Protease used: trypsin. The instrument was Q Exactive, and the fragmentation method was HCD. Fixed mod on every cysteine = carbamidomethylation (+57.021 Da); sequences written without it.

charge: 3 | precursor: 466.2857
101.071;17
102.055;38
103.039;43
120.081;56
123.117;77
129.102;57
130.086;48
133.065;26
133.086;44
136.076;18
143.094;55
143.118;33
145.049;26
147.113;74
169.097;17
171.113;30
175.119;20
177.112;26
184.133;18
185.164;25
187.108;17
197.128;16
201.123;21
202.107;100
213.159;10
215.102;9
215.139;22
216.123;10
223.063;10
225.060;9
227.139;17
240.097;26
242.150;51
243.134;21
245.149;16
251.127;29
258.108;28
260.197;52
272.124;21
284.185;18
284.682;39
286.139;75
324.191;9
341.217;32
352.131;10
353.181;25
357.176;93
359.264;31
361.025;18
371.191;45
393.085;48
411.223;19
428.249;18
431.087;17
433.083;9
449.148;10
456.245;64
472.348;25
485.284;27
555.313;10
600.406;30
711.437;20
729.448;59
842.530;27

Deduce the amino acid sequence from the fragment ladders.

The precursor ion at m/z 466.2857 carries charge 3+, so its neutral mass is 1395.835 Da.

y series read C-terminus first; origin at water plus a proton (19.018):
y1 147.113: +128.095 = K
y2 260.197: +113.084 = L/I
y3 359.264: +99.067 = V
y4 472.348: +113.084 = L/I
y5 600.406: +128.058 = Q
y6 729.448: +129.042 = E
y7 842.530: +113.082 = L/I
Last y -> MH+ (whole peptide): 554.31 = a gap (residues unknown)

b series, N-terminal end first, starting from the mass of a proton (1.007):
b2 215.102: +214.095 = a gap (could be D + V, in either order)
b3 272.124: +57.022 = G
b5 456.245: +184.121 = a gap (could be A + L/I, in either order)
b6 555.313: +99.068 = V

Partial sequence: [214.095 Da]G[184.121 Da]VLEQLVLK. I and L are not distinguished.

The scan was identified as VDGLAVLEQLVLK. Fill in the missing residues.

Gap 214.095 -> VD (214.095)
Gap 184.121 -> LA (184.121)
Whole peptide: calculated 1395.834 Da, measured 1395.835.

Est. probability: 0.99
Interpreted peaks:
101.071 imm Q
102.055 imm E
129.102 y1-H2O
130.086 y1-NH3
147.113 y1
187.108 a2
215.102 b2
242.150 internal GLA
260.197 y2
272.124 b3
286.139 internal DGL
341.217 internal QLV
353.181 internal LEQ-H2O
357.176 internal DGLA
359.264 y3
371.191 internal LEQ
428.249 a5
456.245 b5
472.348 y4
555.313 b6
600.406 y5
711.437 y6-H2O
729.448 y6
842.530 y7